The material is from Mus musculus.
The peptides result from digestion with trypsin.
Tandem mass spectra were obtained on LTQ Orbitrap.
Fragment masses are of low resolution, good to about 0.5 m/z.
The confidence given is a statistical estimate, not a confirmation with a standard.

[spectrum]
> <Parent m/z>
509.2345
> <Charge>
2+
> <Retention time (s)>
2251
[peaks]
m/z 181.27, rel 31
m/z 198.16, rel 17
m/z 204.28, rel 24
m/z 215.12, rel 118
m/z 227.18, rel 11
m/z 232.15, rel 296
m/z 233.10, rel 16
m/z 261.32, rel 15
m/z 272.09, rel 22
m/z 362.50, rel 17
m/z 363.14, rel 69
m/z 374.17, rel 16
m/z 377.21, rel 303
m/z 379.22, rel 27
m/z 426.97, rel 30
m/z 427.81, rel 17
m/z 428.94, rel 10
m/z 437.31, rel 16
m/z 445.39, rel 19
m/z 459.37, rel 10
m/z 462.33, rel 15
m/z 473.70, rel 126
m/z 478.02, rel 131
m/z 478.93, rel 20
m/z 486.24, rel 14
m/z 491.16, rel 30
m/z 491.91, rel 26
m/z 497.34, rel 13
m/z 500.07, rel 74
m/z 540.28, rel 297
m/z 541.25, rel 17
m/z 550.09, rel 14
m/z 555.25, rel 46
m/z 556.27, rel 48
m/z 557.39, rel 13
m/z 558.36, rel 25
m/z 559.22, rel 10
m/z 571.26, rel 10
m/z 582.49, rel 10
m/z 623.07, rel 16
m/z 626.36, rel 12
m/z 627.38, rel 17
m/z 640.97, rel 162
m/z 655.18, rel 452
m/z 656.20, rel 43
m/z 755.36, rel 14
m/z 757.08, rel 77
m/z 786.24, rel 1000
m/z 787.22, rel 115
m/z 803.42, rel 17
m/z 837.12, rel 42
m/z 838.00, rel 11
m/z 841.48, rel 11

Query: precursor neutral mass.
M = (m/z − 1.00728) × 2 = 1016.454 Da.

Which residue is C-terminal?
Arginine, symbol R.

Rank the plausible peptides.
#1 AC[+57.0215]MDYPVR[+6.0201], confident

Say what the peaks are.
{"y1": 181.27, "y3": 377.21, "y4": 540.28, "y5": 655.18, "y6": 786.24, "y7++": 473.70, "b2": 232.15, "b3": 363.14, "b4": 478.02, "b5": 640.97, "b7": 837.12, "p-H2O++": 500.07, "b4 isotope": 478.93, "y4 isotope": 541.25, "y5 isotope": 656.20, "y6 isotope": 787.22, "b7 isotope": 838.00}